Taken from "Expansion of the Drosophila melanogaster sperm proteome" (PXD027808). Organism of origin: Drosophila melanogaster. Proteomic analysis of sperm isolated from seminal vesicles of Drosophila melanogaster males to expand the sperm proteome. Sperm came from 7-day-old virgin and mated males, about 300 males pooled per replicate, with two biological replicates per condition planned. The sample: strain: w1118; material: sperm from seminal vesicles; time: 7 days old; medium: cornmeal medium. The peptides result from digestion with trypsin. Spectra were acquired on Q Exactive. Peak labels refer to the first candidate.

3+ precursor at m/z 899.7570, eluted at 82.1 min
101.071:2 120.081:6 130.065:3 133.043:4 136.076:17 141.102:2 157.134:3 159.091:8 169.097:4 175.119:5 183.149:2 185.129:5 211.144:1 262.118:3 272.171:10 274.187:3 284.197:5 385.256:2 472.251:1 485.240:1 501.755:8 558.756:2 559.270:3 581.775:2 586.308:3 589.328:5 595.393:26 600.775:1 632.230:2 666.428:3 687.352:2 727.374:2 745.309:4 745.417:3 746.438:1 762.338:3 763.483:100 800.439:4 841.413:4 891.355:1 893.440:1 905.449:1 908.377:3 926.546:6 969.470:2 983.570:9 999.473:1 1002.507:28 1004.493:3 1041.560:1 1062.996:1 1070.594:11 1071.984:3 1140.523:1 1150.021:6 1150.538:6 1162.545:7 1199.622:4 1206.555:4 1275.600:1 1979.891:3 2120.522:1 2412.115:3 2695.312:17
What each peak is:
- 175.12: y1
- 272.17: y2
- 385.26: y3
- 595.39: y5
- 666.43: y6
- 763.48: y7
- 926.55: y8
- 983.57: y9
- 1070.59: y10
- 1275.60: y23^2
- 262.12: b2
- 762.34: b7
- 632.23: b6-NH3
- 745.31: b7-NH3
- 908.38: b8-NH3
- 141.10: internal-PA-CO
- 169.10: internal-PA
- 183.15: internal-PL-CO
- 211.14: internal-PL
- 101.07: Imm-Q
- 120.08: Imm-F
- 136.08: Imm-Y
- 159.09: Imm-W
Rank 1: FNSEGNLYSQDGWESGYPAPLLPR [99%]
Calculated mass: 2696.2507 Da
Backbone bonds with an ion: 12 of 23
Species: Drosophila melanogaster
Observed mass: 2696.249 Da
Peptide ends: one end was not made by the enzyme
Order taken from the database: S3-L7, Y8-E14, P20-L21